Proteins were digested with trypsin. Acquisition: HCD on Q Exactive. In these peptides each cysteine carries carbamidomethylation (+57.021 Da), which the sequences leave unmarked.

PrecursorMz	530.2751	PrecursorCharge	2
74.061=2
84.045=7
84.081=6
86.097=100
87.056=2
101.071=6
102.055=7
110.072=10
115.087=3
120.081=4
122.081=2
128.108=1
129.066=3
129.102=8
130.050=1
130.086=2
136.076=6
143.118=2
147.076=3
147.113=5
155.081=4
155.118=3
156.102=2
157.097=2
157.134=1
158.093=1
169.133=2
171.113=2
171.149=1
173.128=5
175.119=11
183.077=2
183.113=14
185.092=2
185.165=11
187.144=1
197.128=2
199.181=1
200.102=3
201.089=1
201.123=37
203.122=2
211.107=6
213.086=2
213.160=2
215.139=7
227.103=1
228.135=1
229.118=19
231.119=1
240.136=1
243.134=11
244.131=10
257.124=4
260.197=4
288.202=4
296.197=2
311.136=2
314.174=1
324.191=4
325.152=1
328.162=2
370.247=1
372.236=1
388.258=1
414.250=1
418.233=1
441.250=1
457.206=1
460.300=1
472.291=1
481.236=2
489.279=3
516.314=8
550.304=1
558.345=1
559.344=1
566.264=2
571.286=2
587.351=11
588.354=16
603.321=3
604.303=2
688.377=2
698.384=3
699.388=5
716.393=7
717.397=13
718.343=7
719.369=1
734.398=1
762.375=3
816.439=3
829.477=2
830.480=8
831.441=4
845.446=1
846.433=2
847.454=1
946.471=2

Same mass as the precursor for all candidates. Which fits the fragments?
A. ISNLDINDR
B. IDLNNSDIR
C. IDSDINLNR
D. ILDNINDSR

B fits best. Series b and y, matched ions: 3 for A, 7 for B, 4 for C and 4 for D.

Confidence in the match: near certain
Fragment ions: {"immonium L/I": 86.097, "a2": 201.123, "b2": 229.118, "y1": 175.119, "y6": 718.343, "b2-H2O": 211.107, "y2": 288.202, "y7": 831.441, "b3-H2O": 324.191, "y5": 604.303, "y8": 946.471, "immonium N": 87.056, "y1-NH3": 158.093, "internal DLNN": 457.206}
Probably mixed in: EVIEAGAQLK [z=2] - y1 147.113, y2 260.197, y3 388.258, y5 516.314, y6 587.351, y7 716.393, y8 829.477